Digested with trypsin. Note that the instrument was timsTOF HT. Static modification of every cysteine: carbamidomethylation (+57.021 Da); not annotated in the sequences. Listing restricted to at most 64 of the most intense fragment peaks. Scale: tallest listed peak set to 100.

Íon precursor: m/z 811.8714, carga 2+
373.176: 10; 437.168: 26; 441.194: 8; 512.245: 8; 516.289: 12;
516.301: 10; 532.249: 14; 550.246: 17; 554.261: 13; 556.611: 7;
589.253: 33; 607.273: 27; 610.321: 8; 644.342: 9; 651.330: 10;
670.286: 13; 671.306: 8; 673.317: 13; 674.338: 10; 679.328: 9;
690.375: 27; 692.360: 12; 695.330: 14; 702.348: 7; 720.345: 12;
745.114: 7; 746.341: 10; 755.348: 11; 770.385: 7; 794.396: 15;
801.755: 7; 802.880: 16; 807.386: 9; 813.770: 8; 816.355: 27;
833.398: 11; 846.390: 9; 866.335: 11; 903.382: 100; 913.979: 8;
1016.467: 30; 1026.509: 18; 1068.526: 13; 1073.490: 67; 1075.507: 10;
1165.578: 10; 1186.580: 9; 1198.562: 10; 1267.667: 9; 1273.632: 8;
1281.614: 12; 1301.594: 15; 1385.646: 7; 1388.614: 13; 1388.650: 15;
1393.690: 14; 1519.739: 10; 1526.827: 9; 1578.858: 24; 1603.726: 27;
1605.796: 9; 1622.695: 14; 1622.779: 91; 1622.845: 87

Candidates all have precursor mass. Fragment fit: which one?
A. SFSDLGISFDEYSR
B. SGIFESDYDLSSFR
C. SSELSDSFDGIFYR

Candidate A.

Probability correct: 99%
Annotated peaks: 437.168 is b4, 532.249 is b5-H2O, 550.246 is b5, 554.261 is y4, 589.253 is b6-H2O, 607.273 is b6, 692.360 is a7, 702.348 is b7-H2O, 720.345 is b7, 802.880 is p-H2O++, 807.386 is b8, 816.355 is y6, 903.382 is y7, 1016.467 is y8, 1073.490 is y9, 1186.580 is y10, 1301.594 is y11, 1388.650 is y12